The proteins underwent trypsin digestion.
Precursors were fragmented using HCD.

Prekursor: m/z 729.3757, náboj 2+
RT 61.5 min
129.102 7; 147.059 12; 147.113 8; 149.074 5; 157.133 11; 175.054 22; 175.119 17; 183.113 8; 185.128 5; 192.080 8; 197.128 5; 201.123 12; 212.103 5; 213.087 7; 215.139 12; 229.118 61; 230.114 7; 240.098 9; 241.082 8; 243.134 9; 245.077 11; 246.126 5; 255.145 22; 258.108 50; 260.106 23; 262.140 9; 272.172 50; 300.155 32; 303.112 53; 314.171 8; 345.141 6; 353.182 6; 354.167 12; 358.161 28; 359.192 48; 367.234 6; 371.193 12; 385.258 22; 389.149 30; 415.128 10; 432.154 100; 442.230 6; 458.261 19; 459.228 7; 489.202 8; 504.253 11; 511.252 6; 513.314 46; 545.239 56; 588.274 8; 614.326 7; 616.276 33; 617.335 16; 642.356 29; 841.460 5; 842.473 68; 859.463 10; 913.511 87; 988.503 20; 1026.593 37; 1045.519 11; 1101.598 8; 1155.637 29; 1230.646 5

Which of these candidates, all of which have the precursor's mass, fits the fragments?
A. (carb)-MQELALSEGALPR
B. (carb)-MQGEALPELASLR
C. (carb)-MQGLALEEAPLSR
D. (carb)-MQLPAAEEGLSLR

Answer: A
Matching the b and y ions to the spectrum gives 14 for A, 5 for B, 5 for C and 5 for D.

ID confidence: 99%
Fragment ions:
175.12  y1
272.17  y2
385.26  y3
513.31  y5
642.36  y6
842.47  y8
913.51  y9
1026.59  y10
1155.64  y11
175.05  b1
303.11  b2
432.15  b3
545.24  b4
616.28  b5
255.15  y2-NH3
415.13  b3-NH3
147.06  a1
157.13  int. LA-CO
183.11  int. LS-H2O
185.13  int. LA
201.12  int. LS
215.14  int. EL-CO
230.11  int. QE-CO
240.10  int. QE-H2O
243.13  int. EL
258.11  int. QE
314.17  int. ELA
345.14  int. SEGA
353.18  int. QEL-H2O
371.19  int. QEL
442.23  int. QELA